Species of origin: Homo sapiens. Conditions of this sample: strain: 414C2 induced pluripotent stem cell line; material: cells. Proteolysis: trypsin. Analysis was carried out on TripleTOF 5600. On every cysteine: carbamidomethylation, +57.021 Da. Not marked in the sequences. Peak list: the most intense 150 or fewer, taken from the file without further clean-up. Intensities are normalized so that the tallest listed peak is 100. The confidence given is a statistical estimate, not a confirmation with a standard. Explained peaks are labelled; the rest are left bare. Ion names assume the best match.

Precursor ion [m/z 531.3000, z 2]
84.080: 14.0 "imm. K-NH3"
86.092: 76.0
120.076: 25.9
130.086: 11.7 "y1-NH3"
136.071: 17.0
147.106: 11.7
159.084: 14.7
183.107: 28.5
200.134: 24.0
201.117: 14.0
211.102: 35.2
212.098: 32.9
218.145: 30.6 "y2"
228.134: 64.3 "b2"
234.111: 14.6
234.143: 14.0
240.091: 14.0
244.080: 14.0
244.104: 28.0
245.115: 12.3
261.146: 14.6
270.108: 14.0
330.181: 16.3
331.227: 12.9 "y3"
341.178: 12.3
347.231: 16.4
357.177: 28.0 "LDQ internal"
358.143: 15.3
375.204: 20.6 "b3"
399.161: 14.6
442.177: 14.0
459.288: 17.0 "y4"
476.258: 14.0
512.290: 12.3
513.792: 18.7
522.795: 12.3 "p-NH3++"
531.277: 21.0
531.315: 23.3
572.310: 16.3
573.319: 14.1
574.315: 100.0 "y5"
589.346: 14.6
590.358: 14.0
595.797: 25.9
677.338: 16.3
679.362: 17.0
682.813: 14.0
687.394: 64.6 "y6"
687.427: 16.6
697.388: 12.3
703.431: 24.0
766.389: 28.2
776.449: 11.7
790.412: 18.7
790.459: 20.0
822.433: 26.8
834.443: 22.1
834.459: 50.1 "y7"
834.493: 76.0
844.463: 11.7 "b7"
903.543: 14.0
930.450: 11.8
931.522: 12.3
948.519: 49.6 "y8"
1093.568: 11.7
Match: LNFLDQIAK, probability 0.99
Mods: none | Formula: C49H80N12O14 | Calculated mass: 1060.5917 Da | Bond coverage: 7 of 8 | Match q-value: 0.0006 | Protein: Lysine-specific demethylase 5B (KDM5B, Q9UGL1) | Species: Homo sapiens | Residues whose order the peaks leave open: A8-K9